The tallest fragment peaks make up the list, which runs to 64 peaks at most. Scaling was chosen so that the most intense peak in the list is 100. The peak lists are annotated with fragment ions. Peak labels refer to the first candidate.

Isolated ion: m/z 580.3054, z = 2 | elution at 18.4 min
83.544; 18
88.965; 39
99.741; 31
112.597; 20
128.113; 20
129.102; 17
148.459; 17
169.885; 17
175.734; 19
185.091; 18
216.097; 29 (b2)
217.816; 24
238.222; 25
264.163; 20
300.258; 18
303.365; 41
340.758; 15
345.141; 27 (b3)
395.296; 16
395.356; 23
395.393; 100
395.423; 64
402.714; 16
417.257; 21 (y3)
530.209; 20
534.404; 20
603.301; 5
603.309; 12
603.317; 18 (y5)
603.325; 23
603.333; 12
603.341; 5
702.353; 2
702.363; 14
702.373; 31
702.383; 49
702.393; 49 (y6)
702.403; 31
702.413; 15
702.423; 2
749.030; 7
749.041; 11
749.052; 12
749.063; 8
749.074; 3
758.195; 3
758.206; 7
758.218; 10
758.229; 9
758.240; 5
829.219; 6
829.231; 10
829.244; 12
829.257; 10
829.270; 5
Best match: TNEIVADNKR
Posterior probability: 90%
Calculated monoisotopic mass: 1158.5993 Da
Mass error: -2.6 ppm
Cleavages seen: 5 of 9
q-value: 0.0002
From protein: Alpha-galactosidase (NAGAL, G4VLE3)
Residues: 69-78
Taxon: Schistosoma mansoni
Observed mass: 1158.596 Da
Order taken from the database: T1-N2, A6-D7, N8-R10

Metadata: The material is from Schistosoma mansoni. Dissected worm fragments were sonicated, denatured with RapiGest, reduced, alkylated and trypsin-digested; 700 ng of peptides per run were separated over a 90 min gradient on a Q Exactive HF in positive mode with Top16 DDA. Recorded for this sample: material: esophageal fragment of adult worm; time: adult, 45 days after mouse infection. Digestion was done with trypsin. The measurements were made on Q Exactive HF.